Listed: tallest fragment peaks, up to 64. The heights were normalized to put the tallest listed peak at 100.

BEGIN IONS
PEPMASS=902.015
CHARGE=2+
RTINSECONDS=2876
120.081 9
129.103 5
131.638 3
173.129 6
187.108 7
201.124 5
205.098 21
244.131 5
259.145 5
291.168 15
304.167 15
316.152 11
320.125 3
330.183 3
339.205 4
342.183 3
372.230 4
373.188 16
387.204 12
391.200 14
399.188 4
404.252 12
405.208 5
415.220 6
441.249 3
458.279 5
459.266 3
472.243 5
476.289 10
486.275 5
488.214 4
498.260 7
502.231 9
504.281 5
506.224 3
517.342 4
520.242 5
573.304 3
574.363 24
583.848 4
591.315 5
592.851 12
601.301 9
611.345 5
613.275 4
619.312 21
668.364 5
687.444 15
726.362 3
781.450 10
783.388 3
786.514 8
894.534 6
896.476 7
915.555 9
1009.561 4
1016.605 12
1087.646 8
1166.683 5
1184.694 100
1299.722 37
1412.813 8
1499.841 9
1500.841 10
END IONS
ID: FGVSLDPATEVIGLIGSK
Certainty: 0.90
Runners-up: none
Formula: C82H135N19O26
Matched intensity: 81%
Cleavages seen: 14 of 17
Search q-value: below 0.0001
From protein: LL-diaminopimelate aminotransferase (dapL, Q72BI1)
Protein positions: 88-105
Species: Nitratidesulfovibrio vulgaris
Stretches of unproven order: F1-G2, G16-K18
Assigned peaks:
mz,ion
291.168,y3
404.252,y4
517.342,y5
574.363,y6
687.444,y7
786.514,y8
915.555,y9
458.279,y9++
1016.605,y10
1087.646,y11
1184.694,y12
592.851,y12++
1299.722,y13
1412.813,y14
1499.841,y15
205.098,b2
304.167,b3
391.200,b4
504.281,b5
619.312,b6
129.103,y1-H2O
1166.683,y12-H2O
583.848,y12-H2O++
373.188,b4-H2O
486.275,b5-H2O
601.301,b6-H2O
476.289,a5
591.315,a6
173.129,SL-CO internal
187.108,VS internal
201.124,SL internal
244.131,GVS internal
316.152,SLD internal
399.188,PATE internal
415.220,VSLD internal
498.260,PATEV internal
611.345,PATEVI internal
120.081,imm(F)
1500.841,y15 isotope

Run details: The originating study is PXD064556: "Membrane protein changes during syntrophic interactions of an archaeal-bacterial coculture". The study's record names Nitratidesulfovibrio vulgaris str. Hildenborough and Methanococcus maripaludis S2. Sample details: material: whole cells; medium: CCMA medium, anaerobic, 37 °C; time: stationary phase. The digesting enzyme was trypsin. Run on Orbitrap Exploris 480, fragmented with HCD.